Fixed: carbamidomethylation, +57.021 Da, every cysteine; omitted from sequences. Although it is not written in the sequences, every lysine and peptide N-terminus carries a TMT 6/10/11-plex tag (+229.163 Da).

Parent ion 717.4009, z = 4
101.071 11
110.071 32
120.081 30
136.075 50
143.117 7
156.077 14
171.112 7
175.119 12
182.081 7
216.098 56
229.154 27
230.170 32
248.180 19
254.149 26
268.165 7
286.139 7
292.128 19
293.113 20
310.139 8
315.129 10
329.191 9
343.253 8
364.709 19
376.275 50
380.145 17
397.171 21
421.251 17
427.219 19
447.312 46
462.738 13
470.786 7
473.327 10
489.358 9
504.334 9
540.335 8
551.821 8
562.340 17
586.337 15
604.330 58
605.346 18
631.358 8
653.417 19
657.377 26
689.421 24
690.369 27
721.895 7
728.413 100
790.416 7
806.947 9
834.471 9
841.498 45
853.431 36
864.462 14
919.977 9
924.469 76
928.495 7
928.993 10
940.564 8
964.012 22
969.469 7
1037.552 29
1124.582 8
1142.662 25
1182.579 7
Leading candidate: AGIDAAIVAQDAVYHPQLIEN[Deamidated]AK [almost certain, 99%]
Mods: deamidation on N21 | Molecular formula: C123[13C]8H210N30[15N]2O39 | Precursor error: +3.6 ppm | Intensity explained: 42% | Bonds covered: 13 of 22 | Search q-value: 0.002 | From protein: Branched-chain amino acid ABC transporter substrate-binding protein (DQK91_04950, A0A6P1ZNW6) | Observed mass: 2865.574 Da | Order not shown by the fragments: A1-D4, A12-V13, Y14-H15, P16-E20
Ion assignments:
101.071,Q immonium
110.071,H immonium
136.075,Y immonium
230.170,cleaved tag
286.139,internal-GID
315.129,internal-AQD
376.275,y1
447.312,y2
562.340,y3
586.337,b4
631.358,y9-H2O^2+
657.377,b5
721.895,y10^2+
728.413,b6
806.947,y12^2+
841.498,b7
864.462,y13^2+
919.977,y14-NH3^2+
928.495,y14^2+
928.993,y14^2+ isotope
940.564,b8
964.012,y15^2+
1142.662,y8

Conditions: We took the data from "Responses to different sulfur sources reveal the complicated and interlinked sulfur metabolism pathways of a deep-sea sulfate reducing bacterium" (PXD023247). Species: Oceanidesulfovibrio marinus. Experimental condition: run type: fraction series; strain: CS1; material: cells. Proteins were proteolysed with trypsin. Acquired on Q Exactive Plus with HCD.